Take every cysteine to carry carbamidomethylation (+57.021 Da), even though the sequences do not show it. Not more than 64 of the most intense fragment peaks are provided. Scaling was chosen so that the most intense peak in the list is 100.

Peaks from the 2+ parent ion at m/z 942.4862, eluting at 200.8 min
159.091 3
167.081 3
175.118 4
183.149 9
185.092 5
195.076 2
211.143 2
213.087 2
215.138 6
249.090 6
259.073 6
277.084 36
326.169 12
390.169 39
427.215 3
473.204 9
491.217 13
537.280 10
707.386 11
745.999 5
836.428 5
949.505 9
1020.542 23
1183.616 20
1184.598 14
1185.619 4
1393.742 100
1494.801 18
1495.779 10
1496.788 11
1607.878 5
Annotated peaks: {"y1 +R": 175.118, "y5": 537.280, "y7 +AV": 707.386, "y8 +E": 836.428, "y9 +I": 949.505, "y10 +A": 1020.542, "y11 +Y": 1183.616, "y13 +PI": 1393.742, "y14 +T": 1494.801, "y15 +L": 1607.878, "b2 +M(ox)E": 277.084, "b3 +L": 390.169, "b4 +T": 491.217, "b2-CH4SO": 213.087, "b2-H2O": 259.073, "b3-CH4SO": 326.169, "b4-CH4SO": 427.215, "b4-H2O": 473.204, "a2": 249.090, "int(PI-CO)": 183.149, "int(PI)": 211.143, "int(LT)": 215.138}
Sequence: M(ox)ELTPIYAIEAVGSFAR
Estimated confidence: very strong
Mods: oxidation on M1 | Molecular formula: C85H134N20O26S | Theoretical neutral mass: 1882.9499 Da | Mass error: +4.2 ppm | Cleavages seen: 10 of 16 | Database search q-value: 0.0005 | Stretches of unproven order: M1-E2, P5-I6, A11-V12, G13-A16

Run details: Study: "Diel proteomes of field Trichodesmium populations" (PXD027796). Hand-picked colonies rinsed in filtered seawater, collected on 0.2 µm filters and flash frozen; SDS protein extraction, tube-gel trypsin digestion; 4 h C18 nanoLC gradient on a Q Exactive HF, MS1 m/z 380-1280, data-dependent acquisition. Experimental condition: organism: Trichodesmium; material: colonies of mixed morphology; setting: open ocean surface, subtropical Atlantic; extract: SDS protein extract, tryptic digest. Enzyme used for proteolysis: trypsin. Which instrument? Q Exactive HF.